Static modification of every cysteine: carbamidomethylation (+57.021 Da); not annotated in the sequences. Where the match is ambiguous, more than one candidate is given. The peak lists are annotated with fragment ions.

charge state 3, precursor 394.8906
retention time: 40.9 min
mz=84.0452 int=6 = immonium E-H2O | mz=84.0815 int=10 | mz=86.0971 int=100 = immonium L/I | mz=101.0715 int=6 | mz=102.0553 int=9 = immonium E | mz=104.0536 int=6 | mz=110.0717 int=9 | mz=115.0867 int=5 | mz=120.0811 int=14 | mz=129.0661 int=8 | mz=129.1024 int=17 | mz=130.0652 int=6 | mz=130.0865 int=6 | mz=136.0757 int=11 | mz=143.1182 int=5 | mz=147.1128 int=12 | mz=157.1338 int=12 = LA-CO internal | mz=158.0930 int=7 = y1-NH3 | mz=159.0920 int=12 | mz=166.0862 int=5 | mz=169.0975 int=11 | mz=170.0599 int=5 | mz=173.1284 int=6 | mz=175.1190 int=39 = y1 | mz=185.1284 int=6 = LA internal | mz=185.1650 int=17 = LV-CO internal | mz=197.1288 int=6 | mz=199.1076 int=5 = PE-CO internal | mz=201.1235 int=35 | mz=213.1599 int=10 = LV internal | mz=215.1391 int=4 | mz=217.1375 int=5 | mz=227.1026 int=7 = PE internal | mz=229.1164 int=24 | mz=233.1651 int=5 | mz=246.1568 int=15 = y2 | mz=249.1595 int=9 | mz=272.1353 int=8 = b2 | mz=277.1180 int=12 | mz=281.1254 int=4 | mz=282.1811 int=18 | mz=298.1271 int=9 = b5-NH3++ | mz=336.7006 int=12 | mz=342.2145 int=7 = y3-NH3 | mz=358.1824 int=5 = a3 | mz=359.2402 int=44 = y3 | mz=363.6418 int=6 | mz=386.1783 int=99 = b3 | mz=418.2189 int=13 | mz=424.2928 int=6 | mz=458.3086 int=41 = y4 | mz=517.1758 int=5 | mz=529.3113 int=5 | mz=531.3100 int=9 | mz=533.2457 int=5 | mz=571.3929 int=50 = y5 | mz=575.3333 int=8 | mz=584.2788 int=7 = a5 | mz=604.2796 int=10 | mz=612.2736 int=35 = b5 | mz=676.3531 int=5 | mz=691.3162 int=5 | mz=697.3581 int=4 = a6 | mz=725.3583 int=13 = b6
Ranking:
  RDNPELVLAR (0.99)
Molecular formula: C50H87N17O16
Calculated mass: 1181.6517 Da
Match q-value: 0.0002
Protein match: UDP-N-acetylmuramate--L-alanine ligase (murC, A0ABX6EK46)
Residues: 78-87
Observed mass: 1181.650 Da

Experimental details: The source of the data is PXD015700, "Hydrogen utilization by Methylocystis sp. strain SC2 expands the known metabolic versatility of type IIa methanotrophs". Taxonomy: Methylocystis hydrogenophila. The digesting enzyme was trypsin. The instrument was Q Exactive.